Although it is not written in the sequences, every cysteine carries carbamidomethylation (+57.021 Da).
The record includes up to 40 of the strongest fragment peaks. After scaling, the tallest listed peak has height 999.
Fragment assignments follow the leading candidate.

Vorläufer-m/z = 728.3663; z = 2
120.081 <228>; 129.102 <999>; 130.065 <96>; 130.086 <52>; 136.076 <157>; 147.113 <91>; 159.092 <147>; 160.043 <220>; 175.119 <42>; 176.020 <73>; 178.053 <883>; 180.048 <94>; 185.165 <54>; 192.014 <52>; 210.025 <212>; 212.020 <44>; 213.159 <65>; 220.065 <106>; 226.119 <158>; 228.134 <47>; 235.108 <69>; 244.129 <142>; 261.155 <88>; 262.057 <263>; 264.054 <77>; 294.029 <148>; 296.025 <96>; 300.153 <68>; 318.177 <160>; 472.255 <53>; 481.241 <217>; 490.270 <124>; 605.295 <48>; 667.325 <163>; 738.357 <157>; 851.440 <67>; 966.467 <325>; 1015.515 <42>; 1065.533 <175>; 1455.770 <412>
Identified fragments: y(1) 147.113; y(2) 261.155; y(3) 318.177; y(4) 481.241; y(5) 667.325; y(6) 738.357; y(7) 851.440; y(8) 966.467; y(9) 1065.533; b(4) 490.270; b(5) 605.295; y(1)-H2O 129.102; y(1)-NH3 130.086; y(2)-NH3 244.129; b(4)-H2O 472.255; a(2) 235.108; internal DIA 300.153; imm. F 120.081; imm. Y 136.076; imm. W 159.092
Top hit: FDKVDIAWYGNK - near certain
PTMs: none | Chemical formula: C69H98N16O19 | Monoisotopic mass: 1454.7194 Da | Mass error: -0.9 ppm | Matched intensity: 53% | Bonds covered: 9 of 11 | Neutral mass: 1454.718 Da | Order taken from the database: F1-K3

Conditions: Digestion: trypsin. Instrument for these spectra: Orbitrap Fusion. Fragment peaks have been charge-reduced to 1+ wherever their charge could be determined.